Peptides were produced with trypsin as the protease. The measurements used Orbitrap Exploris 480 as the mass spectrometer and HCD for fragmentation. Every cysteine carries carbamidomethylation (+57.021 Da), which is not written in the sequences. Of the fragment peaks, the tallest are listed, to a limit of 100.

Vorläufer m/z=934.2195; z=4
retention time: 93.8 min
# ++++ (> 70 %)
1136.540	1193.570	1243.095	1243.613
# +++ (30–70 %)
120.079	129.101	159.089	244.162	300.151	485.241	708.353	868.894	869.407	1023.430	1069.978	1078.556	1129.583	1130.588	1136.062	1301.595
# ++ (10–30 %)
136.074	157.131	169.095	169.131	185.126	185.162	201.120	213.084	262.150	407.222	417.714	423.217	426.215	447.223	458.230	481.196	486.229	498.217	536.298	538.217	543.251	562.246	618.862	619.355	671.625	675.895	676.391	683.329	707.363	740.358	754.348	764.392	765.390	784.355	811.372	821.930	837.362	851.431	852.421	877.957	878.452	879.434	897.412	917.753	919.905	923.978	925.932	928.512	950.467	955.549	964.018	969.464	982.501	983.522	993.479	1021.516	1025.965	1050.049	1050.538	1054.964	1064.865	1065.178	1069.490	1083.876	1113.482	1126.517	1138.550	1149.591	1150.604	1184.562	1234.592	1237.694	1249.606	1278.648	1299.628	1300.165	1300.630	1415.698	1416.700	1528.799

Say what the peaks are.
120.079 [imm. F], 129.101 [y1-H2O], 157.131 [a2], 159.089 [imm. W], 185.126 [b2], 300.151 [b3], 423.217 [y3], 481.196 [internal-PGGGPD], 486.229 [b4], 536.298 [y4], 543.251 [b5], 619.355 [y16^3], 708.353 [y12^2], 754.348 [b8], 811.372 [b9], 928.512 [y16^2], 964.018 [y17^2], 1021.516 [y18^2], 1023.430 [b11], 1050.049 [y19^2], 1078.556 [y20^2], 1136.062 [y21^2], 1136.540 [b12], 1149.591 [y10], 1150.604 [y10 iso1], 1184.562 [y22-H2O^2], 1193.570 [y22^2], 1234.592 [y23-NH3^2], 1243.095 [y23^2], 1249.606 [b13], 1278.648 [y11], 1415.698 [y12], 1416.700 [y12 iso1], 1528.799 [y13]

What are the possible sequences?
ALDWGPGGGPDLIVDDGGDATLLIHEGVKAEEIFEK
P(correct): 99%
Alternative assignments: none found

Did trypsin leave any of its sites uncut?
Total missed: 1 (after K29).

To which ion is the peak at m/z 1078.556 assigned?
m/z 1078.556 is identified as y20^2, representing the last 20 residues (GGDATLLIHEGVKAEEIFEK), charge 2+.